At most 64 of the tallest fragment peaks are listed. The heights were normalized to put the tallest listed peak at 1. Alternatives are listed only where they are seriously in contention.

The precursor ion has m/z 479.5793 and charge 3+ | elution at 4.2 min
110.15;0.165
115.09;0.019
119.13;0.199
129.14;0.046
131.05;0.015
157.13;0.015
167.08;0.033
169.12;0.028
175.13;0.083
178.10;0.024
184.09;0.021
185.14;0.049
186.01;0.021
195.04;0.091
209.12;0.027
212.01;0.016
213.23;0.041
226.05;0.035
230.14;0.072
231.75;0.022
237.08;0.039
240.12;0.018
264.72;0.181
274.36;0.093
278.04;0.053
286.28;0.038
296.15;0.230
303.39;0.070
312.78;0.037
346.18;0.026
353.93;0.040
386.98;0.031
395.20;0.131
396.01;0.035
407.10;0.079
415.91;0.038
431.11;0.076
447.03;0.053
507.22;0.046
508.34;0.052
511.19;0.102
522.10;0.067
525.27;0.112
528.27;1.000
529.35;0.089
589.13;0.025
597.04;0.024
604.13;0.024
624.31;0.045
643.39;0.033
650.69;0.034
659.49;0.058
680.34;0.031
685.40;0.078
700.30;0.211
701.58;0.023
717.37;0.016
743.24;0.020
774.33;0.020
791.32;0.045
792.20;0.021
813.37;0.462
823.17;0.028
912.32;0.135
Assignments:
175.13 → y1
528.27 → y4
264.72 → y4 2+
643.39 → y5
700.30 → y6
813.37 → y7
230.14 → b2
624.31 → b6
312.78 → b6 2+
157.13 → y1-H2O
511.19 → y4-NH3
507.22 → b5-H2O
525.27 → b5 or y9 2+
110.15 → imm(H)
529.35 → y4 isotope
Peptide call: TQTGHVLGDPQQR (confident, 99%)
Modified residues: none
Elemental formula: C59H97N21O21
Calculated mass: 1435.7168 Da
Error: -0.5 ppm
Share of listed intensity explained: 52%
Bonds covered: 6 of 12
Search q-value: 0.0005
Measured neutral mass: 1435.716 Da
Order taken from the database: T1-Q2, T3-V6, P10-Q12

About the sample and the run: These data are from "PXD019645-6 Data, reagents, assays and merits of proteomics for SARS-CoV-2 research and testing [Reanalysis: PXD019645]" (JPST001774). The proteins had been digested by trypsin. The mass spectrometer was Orbitrap Fusion Lumos. Low-resolution MS/MS; allow 0.5 m/z on fragment masses.